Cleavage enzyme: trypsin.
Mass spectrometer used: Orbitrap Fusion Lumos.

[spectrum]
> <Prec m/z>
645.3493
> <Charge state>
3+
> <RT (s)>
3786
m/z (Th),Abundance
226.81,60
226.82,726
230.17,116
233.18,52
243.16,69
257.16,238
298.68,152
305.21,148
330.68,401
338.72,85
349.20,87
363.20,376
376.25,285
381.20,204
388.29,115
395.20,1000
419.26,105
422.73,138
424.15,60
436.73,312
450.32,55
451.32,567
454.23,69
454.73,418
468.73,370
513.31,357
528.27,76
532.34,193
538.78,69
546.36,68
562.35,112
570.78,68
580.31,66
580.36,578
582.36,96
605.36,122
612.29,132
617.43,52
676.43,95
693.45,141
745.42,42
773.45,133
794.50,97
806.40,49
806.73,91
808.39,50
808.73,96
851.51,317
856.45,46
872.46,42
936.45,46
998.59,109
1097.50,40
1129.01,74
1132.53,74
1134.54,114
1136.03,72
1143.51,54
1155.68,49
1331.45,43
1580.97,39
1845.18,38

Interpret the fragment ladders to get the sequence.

The precursor ion (m/z 645.3493, charge 3+) has a neutral mass of 1933.026 Da.

Stepping through the y ions from the C-terminus, beginning from water plus a proton (19.018):
y1 451.32: +432.30 = K(+304.21)
y2 580.36: +129.04 = E
y3 693.45: +113.09 = L/I
y4 794.50: +101.05 = T
y5 851.51: +57.01 = G
y6 998.59: +147.08 = F
Step from the last y ion to MH+: 935.44 = a stretch of undetermined residues

For the b series, read from the N-terminus and start from a proton (1.007):
b1 376.25: +375.24 = A with the terminal +304.21
b2 513.31: +137.06 = H
b 936.45: +423.14 = a stretch of undetermined residues

Sequence with mass gaps: [+304.2071]-AH<423.14>FGTLEK[+304.2071]. Each L may be isoleucine.

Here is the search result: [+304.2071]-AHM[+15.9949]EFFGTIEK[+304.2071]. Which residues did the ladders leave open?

423.14: M[+15.9949]EF, 423.146 by calculation
Calculated mass 1933.026 Da; observed 1933.026 Da.

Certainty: almost certain, 99%
Peak labels: 451.32: y1; 580.36: y2; 693.45: y3; 794.50: y4; 851.51: y5; 998.59: y6; 376.25: b1; 513.31: b2; 257.16: b2++; 330.68: b3++; 395.20: b4++; 936.45: b5; 468.73: b5++; 570.78: b7++; 562.35: y2-H2O; 872.46: b5-CH4SO; 612.29: b8-H2O++; 424.15: M[+15.9949]EF internal; 305.21: whole tag